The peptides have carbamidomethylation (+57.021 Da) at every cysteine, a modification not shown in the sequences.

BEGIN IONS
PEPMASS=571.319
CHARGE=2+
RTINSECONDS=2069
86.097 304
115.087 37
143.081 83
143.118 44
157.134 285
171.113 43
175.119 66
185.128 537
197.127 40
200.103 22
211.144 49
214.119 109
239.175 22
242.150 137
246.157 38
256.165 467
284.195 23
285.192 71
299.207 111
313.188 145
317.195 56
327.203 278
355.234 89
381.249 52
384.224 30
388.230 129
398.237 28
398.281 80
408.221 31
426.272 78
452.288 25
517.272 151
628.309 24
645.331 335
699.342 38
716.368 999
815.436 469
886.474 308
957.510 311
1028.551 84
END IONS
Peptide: LAAAVAQEAAAR 99%
Monoisotopic mass: 1140.6251 Da; Cleavages seen: 11 of 11; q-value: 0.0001
Explained peaks: 86.097 is Imm-L/I | 115.087 is int AA-CO | 143.081 is int AA | 143.118 is int AV-CO | 157.134 is a2+ | 171.113 is int AV | 175.119 is y1+ | 185.128 is b2+ | 200.103 is int AQ | 214.119 is int AAA | 242.150 is int AAV | 246.157 is y2+ | 256.165 is b3+ | 299.207 is a4+ | 313.188 is int AAAV | 317.195 is y3+ | 327.203 is b4+ | 388.230 is y4+ | 408.221 is y8++ | 426.272 is b5+ | 517.272 is y5+ | 628.309 is y6-NH3+ | 645.331 is y6+ | 699.342 is y7-NH3+ | 716.368 is y7+ | 815.436 is y8+ | 886.474 is y9+ | 957.510 is y10+ | 1028.551 is y11+

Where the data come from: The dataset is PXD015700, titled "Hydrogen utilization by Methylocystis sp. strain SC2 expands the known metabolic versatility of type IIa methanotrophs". Sample source (organism): Methylocystis hydrogenophila. Sample conditions: strain: SC2; material: cells. Proteins were digested with trypsin. Instrument used: Q Exactive.